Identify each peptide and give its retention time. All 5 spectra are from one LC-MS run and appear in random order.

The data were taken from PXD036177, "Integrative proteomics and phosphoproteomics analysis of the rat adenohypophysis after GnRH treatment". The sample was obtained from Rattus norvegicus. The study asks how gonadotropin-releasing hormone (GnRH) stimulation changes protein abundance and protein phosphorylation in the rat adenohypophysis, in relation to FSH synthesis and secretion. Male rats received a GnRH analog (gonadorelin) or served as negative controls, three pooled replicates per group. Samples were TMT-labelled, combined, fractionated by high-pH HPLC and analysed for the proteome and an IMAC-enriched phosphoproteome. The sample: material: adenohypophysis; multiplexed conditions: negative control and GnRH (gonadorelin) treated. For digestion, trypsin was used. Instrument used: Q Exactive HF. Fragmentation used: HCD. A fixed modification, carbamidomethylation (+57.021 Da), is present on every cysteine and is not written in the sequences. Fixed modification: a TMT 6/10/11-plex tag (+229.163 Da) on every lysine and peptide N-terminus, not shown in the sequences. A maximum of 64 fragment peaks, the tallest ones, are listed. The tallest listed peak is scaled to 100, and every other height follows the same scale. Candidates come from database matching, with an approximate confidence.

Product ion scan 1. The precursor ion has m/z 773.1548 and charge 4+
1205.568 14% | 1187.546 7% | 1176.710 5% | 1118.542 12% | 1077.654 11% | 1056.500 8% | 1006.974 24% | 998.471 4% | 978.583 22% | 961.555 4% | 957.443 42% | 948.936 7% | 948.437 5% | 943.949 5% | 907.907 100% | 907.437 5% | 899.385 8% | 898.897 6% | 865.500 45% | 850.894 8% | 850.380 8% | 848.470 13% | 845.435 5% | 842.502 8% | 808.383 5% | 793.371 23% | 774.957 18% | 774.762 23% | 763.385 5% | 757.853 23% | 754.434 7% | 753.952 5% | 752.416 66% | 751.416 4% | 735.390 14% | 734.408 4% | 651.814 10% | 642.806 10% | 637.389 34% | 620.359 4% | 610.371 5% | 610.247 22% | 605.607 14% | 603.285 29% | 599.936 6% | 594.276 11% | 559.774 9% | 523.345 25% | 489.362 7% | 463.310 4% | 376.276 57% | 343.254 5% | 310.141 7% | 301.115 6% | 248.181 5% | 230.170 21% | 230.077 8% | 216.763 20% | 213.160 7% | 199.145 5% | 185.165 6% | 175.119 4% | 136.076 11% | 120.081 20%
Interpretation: IYSHDGTDSPPDANDVVVILN(deam)NFK (very likely, 95%)
Peak labels:
y1	376.276
y2	523.345
y3	637.389
y4	752.416
y5	865.500
y6	978.583
y7	1077.654
y8	1176.710
b1	343.254
b5	845.435
b8	1118.542
b8^2	559.774
b9	1205.568
b9^2	603.285
b10^2	651.814
b12^2	757.853
b13^2	793.371
b15^2	907.907
b16^2	957.443
b17^2	1006.974
b18^2	1056.500
y3-NH3	620.359
y4-H2O	734.408
y4-NH3	735.390
y5-NH3	848.470
y6-NH3	961.555
b9-H2O	1187.546
b9-H2O^2	594.276
b10-H2O^2	642.806
b15-H2O^2	898.897
b15-NH3^2	899.385
b16-H2O^2	948.437
b16-NH3^2	948.936
b17-NH3^2	998.471
VI-CO internal	185.165
VV internal	199.145
VI internal	213.160
ND internal	230.077
DAN internal	301.115
PPD internal	310.141
PPDAND internal	610.247
imm(F)	120.081
imm(Y)	136.076
whole tag	230.170
RT: 51.2 min

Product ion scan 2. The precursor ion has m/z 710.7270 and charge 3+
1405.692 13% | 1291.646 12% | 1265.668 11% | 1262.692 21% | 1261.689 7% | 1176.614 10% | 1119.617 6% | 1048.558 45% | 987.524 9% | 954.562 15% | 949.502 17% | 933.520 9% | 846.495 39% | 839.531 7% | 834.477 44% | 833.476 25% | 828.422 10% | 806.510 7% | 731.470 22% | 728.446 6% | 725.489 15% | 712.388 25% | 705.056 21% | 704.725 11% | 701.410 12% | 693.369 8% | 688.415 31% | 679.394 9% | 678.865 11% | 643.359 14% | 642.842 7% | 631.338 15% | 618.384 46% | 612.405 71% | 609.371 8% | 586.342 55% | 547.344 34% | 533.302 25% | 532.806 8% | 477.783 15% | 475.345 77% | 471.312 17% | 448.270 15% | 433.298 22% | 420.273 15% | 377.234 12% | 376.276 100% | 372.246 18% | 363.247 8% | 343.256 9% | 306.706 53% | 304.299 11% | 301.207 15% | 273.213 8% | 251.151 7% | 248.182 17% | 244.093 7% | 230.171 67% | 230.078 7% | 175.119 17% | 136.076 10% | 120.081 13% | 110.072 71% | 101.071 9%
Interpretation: FAVALDSDQN(deam)NIHVK (near certain, 98%)
Peak labels:
y1	376.276
y2	475.345
y3	612.405
y3^2	306.706
y4	725.489
y4^2	363.247
y5	839.531
y5^2	420.273
y6	954.562
y6^2	477.783
y9^2	642.842
b1	377.234
b2	448.270
b3	547.344
b4	618.384
b5	731.470
b6	846.495
b7	933.520
b8	1048.558
b9	1176.614
b10	1291.646
b11	1405.692
b13^2	828.422
y7-NH3^2	533.302
parent-H2O^3	704.725
parent-NH3^3	705.056
N(deam)N internal	230.078
DQ internal	244.093
IH internal	251.151
imm(Q)	101.071
imm(H)	110.072
imm(F)	120.081
whole tag	230.171
RT: 42.6 min

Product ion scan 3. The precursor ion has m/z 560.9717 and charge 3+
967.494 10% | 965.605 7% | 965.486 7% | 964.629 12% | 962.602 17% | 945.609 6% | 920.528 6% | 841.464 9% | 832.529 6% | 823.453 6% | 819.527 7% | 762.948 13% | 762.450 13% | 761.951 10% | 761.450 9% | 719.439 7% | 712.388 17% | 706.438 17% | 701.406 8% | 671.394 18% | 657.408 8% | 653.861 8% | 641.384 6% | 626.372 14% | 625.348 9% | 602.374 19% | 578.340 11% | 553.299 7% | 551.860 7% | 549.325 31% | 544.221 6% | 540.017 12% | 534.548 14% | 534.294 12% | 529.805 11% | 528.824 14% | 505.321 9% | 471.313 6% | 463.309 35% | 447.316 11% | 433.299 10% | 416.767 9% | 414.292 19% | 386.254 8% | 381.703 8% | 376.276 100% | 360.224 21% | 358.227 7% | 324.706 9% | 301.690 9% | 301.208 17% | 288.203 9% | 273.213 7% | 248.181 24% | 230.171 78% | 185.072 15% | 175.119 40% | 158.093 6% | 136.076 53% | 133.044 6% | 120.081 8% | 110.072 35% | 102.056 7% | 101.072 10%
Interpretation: GVYYQGGTYSK (near certain, 99%)
Peak labels:
y1	376.276
y2	463.309
y3	626.372
y6	841.464
b3	549.325
b4	712.388
y6-H2O	823.453
imm(Q)	101.072
imm(Y)	136.076
whole tag	230.171
RT: 28.9 min

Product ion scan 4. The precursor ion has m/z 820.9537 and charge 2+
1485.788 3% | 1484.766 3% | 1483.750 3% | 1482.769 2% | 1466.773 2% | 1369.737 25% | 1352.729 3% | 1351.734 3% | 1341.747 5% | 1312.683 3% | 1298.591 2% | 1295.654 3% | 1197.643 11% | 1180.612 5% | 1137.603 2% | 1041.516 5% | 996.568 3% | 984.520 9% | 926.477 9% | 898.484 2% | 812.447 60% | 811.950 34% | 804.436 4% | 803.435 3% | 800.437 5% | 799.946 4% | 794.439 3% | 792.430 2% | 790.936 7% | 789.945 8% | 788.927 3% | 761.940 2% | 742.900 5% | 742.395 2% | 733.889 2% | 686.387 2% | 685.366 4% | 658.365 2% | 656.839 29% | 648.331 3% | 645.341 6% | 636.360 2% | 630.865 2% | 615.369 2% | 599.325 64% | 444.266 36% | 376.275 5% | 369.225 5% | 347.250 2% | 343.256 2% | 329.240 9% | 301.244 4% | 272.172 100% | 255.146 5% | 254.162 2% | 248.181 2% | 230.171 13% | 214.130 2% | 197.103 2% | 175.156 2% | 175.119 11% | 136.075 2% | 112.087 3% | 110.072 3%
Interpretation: VN(deam)GRPLEMIEPR (near certain, 98%)
Peak labels:
y1	175.119
y2	272.172
y5	645.341
y8	984.520
y10	1197.643
y10^2	599.325
y11^2	656.839
b1	329.240
b2	444.266
b7	996.568
b10	1369.737
b10^2	685.366
y2-H2O	254.162
y2-NH3	255.146
y10-NH3	1180.612
y11-NH3	1295.654
y11-NH3^2	648.331
b10-H2O	1351.734
a1	301.244
a10	1341.747
parent-H2O^2	811.950
parent-NH3^2	812.447
GR internal	214.130
imm(R-NH3)	112.087
whole tag	230.171
b10-H2O iso1	1352.729
RT: 37.0 min

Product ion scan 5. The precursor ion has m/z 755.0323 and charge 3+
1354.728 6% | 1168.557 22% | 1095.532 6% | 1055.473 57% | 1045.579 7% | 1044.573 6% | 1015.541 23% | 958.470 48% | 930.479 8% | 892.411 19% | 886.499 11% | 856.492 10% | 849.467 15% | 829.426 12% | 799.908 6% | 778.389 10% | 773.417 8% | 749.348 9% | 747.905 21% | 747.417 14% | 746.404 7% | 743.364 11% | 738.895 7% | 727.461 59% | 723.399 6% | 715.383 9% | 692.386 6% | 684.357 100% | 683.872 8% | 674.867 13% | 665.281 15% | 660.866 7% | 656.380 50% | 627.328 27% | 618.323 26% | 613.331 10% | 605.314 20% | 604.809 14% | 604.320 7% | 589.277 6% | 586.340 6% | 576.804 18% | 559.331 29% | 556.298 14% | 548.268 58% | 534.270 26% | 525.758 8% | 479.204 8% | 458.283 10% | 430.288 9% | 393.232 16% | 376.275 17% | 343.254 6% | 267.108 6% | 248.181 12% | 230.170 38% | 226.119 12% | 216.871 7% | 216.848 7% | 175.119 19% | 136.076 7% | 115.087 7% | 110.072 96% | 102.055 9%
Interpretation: LN(deam)QENEHIYNLWCSGR (near certain, 98%)
Peak labels:
y1	175.119
y4	479.204
y5	665.281
y7	892.411
y8	1055.473
y9	1168.557
b1	343.254
b2	458.283
b3	586.340
b4	715.383
b5	829.426
b6	958.470
b7	1095.532
b7^2	548.268
b8^2	604.809
b10^2	743.364
b11^2	799.908
a2	430.288
a6	930.479
parent-NH3^3	749.348
imm(E)	102.055
imm(H)	110.072
imm(Y)	136.076
whole tag	230.170
b8^2 iso1	605.314
RT: 42.5 min